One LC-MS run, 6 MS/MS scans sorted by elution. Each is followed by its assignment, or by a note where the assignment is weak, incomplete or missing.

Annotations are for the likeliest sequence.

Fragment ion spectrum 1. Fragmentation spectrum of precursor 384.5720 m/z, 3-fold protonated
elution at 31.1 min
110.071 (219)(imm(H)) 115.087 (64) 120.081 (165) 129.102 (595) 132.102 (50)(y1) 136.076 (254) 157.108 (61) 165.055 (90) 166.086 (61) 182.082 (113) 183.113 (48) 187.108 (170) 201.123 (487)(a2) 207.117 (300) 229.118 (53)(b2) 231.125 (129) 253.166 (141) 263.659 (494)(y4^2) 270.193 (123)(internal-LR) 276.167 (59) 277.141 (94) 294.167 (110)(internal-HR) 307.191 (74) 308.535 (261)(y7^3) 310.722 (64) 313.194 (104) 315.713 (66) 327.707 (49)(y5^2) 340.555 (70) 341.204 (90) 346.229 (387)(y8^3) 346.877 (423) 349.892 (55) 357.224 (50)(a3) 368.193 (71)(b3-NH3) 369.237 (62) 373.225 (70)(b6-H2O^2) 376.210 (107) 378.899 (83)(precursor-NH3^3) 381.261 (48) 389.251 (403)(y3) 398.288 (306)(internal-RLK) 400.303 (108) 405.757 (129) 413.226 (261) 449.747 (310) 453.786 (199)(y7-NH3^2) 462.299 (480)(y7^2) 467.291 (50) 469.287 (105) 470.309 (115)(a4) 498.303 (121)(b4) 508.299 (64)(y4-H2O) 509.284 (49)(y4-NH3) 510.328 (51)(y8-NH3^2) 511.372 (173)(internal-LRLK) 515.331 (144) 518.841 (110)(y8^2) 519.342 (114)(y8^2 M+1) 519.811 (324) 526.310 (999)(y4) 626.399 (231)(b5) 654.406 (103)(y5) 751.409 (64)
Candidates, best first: {"DLRLKHRTL": "very strong"}
Modifications: none
Bonds covered: 6 of 8
Residues whose order the peaks leave open: R3-L4, R7-T8

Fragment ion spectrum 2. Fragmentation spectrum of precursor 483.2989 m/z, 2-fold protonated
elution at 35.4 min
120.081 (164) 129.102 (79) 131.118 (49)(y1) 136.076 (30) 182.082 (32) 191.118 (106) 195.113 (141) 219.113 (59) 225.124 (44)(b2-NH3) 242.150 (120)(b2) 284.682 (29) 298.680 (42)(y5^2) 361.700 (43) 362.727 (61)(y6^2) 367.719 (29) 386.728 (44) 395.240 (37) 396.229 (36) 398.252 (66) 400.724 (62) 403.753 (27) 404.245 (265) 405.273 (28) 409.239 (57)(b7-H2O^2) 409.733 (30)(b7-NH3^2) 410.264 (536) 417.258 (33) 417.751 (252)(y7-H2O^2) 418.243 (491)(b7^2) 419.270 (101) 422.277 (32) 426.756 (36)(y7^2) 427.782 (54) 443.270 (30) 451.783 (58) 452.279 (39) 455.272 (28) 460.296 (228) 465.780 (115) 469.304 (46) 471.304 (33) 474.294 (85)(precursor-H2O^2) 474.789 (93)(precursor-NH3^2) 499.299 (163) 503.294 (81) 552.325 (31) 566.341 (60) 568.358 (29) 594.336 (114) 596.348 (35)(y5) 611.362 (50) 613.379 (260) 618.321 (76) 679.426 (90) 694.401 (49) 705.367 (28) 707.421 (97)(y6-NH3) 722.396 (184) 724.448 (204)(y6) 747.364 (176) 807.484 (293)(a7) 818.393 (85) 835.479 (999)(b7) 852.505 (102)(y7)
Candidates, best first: {"IQKEAKHL-(-0.98)": "moderate"}

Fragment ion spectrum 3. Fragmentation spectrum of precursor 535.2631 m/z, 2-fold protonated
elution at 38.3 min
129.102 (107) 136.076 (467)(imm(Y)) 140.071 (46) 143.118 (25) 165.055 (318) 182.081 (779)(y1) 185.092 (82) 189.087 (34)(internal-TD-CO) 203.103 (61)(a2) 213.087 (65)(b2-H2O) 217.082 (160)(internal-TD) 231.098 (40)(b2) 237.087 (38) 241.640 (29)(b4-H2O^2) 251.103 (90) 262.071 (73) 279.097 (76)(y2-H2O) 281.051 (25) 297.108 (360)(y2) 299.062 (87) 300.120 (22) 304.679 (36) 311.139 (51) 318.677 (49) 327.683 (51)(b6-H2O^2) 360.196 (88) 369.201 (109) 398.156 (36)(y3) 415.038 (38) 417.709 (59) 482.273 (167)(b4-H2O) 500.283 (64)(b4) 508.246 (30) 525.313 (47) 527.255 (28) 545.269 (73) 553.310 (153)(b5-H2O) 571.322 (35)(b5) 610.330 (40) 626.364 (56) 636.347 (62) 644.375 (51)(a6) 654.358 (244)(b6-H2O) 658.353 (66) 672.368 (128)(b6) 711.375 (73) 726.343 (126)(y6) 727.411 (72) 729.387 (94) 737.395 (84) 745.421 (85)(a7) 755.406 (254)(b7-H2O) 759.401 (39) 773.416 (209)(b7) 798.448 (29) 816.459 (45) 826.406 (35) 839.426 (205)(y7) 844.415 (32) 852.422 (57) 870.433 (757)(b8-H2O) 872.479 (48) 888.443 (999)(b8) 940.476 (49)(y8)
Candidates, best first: {"ETIRATTDY": "very strong"}
Modifications: none
Bonds covered: 8 of 8
Residues whose order the peaks leave open: none

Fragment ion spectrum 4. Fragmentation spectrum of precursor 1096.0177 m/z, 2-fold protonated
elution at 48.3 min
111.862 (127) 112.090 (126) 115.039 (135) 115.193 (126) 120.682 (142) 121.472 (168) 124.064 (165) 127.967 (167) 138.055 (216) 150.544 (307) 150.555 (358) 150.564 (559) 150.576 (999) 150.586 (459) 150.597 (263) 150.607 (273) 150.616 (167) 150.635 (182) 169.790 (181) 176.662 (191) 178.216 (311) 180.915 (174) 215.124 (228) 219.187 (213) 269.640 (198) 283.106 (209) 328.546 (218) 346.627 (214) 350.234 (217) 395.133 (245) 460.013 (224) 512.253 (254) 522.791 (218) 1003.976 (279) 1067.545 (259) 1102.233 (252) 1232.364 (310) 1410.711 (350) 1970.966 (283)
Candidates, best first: unknown

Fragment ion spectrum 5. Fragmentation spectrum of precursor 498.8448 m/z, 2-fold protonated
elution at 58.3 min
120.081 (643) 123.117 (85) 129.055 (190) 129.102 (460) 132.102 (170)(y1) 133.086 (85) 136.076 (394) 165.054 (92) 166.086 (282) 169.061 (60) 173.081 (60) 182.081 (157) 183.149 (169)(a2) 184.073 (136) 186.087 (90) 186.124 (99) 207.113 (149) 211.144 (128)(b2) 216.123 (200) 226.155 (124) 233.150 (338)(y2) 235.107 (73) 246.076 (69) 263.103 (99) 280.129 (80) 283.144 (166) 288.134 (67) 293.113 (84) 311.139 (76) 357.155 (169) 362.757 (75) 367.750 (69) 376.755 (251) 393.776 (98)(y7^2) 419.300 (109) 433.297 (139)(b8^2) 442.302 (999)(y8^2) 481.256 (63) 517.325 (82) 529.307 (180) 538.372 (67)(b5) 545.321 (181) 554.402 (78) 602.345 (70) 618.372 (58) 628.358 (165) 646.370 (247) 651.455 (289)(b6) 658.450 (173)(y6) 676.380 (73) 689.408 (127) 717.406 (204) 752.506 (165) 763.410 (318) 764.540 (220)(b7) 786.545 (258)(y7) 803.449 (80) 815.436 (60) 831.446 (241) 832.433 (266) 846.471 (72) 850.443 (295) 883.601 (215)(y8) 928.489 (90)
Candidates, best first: {"LPKAKLITL": "very strong"}
Modifications: none
Bonds covered: 7 of 8
Residues whose order the peaks leave open: A4-K5
Likely also present: RFIGATANF [z=2] - y1 166.086, y2 280.129, b5 545.321, b6 646.370, b7 717.406, b8 831.446

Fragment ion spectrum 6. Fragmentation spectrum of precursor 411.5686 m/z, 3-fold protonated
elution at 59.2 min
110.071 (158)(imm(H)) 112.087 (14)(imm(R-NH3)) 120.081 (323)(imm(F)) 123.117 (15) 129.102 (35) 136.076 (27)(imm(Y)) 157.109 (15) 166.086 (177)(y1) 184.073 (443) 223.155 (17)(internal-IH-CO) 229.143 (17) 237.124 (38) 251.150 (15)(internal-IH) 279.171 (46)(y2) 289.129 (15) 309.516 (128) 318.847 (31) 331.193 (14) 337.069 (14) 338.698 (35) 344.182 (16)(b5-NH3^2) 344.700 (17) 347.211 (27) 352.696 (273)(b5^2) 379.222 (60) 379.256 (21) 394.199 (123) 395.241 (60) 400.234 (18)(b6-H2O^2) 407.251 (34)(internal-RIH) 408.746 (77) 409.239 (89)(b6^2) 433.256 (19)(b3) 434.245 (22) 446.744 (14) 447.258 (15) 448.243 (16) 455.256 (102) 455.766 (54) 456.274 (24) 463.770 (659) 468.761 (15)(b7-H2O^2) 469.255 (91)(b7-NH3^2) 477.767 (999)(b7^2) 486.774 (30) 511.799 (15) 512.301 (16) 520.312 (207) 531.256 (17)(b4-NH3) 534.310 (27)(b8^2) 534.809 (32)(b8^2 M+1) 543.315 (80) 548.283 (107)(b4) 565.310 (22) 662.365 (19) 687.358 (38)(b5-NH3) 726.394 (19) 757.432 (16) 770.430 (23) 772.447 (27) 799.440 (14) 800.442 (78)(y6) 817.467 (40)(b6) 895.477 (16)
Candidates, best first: {"RYIDRIHIF": "very strong"}
Modifications: none
Bonds covered: 6 of 8
Residues whose order the peaks leave open: R1-I3

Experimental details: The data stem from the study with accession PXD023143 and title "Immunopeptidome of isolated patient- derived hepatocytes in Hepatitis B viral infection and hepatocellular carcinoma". Sampled organism(s): Homo sapiens. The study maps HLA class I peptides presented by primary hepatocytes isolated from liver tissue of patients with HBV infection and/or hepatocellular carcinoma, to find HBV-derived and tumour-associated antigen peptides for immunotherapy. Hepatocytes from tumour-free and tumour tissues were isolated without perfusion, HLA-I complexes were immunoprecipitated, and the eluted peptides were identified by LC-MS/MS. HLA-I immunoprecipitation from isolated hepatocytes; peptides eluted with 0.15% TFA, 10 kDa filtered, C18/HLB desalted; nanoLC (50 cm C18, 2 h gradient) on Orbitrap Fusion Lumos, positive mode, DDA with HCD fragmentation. Sample details: extract: HLA-I bound peptides (immunoprecipitation). No protease was added before measurement. Run on Orbitrap Fusion Lumos, fragmented with HCD.